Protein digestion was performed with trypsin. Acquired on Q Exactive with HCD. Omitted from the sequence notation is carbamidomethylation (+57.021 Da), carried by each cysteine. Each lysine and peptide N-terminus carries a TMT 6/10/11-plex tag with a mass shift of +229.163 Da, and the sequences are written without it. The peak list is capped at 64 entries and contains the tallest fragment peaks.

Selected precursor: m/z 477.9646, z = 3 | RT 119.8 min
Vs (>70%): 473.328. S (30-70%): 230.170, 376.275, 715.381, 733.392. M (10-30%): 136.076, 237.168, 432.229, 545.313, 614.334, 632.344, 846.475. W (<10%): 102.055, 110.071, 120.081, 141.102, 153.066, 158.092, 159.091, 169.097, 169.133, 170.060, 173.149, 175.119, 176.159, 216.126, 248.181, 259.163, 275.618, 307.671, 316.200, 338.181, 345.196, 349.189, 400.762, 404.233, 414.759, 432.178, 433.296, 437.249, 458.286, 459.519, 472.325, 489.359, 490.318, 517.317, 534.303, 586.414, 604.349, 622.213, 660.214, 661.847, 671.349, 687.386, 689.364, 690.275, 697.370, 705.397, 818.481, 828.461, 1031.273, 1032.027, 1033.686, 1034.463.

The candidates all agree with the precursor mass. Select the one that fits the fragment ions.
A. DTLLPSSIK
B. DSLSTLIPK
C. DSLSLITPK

B. b and y ions matched to peaks: 3 for A, 10 for B and 7 for C.

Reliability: 99%
Peak annotations:
y1 376.275
y2 473.328
y2(2+) 237.168
y3 586.414
b1 345.196
b2 432.229
b3 545.313
b4 632.344
b5 733.392
b6 846.475
b4-H2O 614.334
b5-H2O 715.381
b6-H2O 828.461
a2 404.233
a3 517.317
a4 604.349
a5 705.397
a6 818.481
intact tag 230.170